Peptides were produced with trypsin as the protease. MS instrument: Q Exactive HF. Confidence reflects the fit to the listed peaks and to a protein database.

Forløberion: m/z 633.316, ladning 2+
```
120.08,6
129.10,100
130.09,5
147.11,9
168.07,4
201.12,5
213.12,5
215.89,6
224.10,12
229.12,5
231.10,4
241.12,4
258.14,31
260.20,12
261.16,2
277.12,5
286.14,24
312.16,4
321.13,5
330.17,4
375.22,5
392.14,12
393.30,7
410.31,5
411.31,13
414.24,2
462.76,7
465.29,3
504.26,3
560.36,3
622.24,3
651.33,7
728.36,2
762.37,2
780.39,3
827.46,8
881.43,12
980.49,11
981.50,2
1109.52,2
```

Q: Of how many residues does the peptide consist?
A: Peptide length = 10 residues.

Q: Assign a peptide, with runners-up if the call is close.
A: (+57.02)-VEVTEFEDIK
Confidence: 85%

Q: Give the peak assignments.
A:
| m/z | ion |
|---|---|
| 147.11 | y1 |
| 260.20 | y2 |
| 375.22 | y3 |
| 504.26 | y4 |
| 651.33 | y5 |
| 780.39 | y6 |
| 881.43 | y7 |
| 980.49 | y8 |
| 1109.52 | y9 |
| 286.14 | b2 |
| 762.37 | b6 |
| 130.09 | y1-NH3 |
| 129.10 | a1 |
| 258.14 | a2 |
| 201.12 | int. VT |
| 229.12 | int. EV |
| 231.10 | int. TE |
| 277.12 | int. EF |
| 312.16 | int. EVT-H2O |
| 330.17 | int. EVT |
| 392.14 | int. FED |
| 120.08 | imm F |

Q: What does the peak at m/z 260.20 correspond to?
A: Ion y2 is the peak at m/z 260.20: the last 2 residues (IK), charge 1+.

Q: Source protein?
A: Protein SET (Set, Q9EQU5), residues 122 to 131 (not unique: other genes encoding it, 1).

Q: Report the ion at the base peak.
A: The peak at m/z 129.10 is a1: the first residue (V), charge 1+, minus CO.

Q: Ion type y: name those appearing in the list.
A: y1, y2, y3, y4, y5, y6, y7, y8 and y9.